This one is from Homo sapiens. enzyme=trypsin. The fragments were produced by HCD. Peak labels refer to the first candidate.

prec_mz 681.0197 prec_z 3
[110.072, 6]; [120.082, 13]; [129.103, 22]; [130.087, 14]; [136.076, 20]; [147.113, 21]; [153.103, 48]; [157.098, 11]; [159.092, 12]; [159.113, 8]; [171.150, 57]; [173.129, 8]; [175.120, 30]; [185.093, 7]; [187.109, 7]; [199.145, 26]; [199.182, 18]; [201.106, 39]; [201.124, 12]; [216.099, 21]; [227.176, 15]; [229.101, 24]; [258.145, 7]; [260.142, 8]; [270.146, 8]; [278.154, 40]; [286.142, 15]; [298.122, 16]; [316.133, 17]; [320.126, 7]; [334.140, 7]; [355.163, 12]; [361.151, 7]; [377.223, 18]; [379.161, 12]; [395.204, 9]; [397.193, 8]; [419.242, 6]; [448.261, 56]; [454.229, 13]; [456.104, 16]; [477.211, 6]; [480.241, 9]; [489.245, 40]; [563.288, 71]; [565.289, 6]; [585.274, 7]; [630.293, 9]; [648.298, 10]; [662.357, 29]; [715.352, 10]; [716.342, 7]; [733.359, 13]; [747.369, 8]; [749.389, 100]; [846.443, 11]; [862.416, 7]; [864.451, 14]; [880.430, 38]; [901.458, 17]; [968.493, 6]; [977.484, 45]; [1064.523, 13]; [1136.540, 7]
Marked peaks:
y1-H2O: 129.10
y1-NH3: 130.09
immonium Y: 136.08
y1: 147.11
internal SP-CO: 157.10
internal VS-CO: 159.11
a2: 171.15
internal SL-CO: 173.13
internal SP: 185.09
internal VS: 187.11
b2: 199.15
internal LL-CO: 199.18
internal PM-CO: 201.11
internal SL: 201.12
internal SQ: 216.10
internal LL: 227.18
internal PM: 229.10
y2-H2O: 260.14
y2: 278.15
internal VN[+0.9840]A: 286.14
internal SPM-H2O: 298.12
internal SPM: 316.13
internal SQY-H2O: 361.15
y3: 377.22
internal SQY: 379.16
y4: 448.26
y9-H2O(2+): 480.24
y9(2+): 489.25
y5: 563.29
y6: 662.36
b7-H2O: 733.36
y7: 749.39
b8-H2O: 846.44
y8-H2O: 862.42
b8: 864.45
y8: 880.43
y9: 977.48
y10: 1064.52
Hits:
1. VVSQYSSLLSPMSVN[+0.9840]AVMK, probability 99%
Mods: deamidation on N15 | Chemical formula: C89H149N21O29S2 | Calculated mass: 2040.0272 Da | Precursor mass error: +5.0 ppm | Share of listed intensity explained: 75% | Cleavages seen: 12 of 18 | Protein: T-complex protein 1 subunit delta (CCT4, P50991) | Location: 175-193 | Organism: Homo sapiens | Precursor neutral mass: 2040.037 Da | Order not shown by the fragments: S3-L8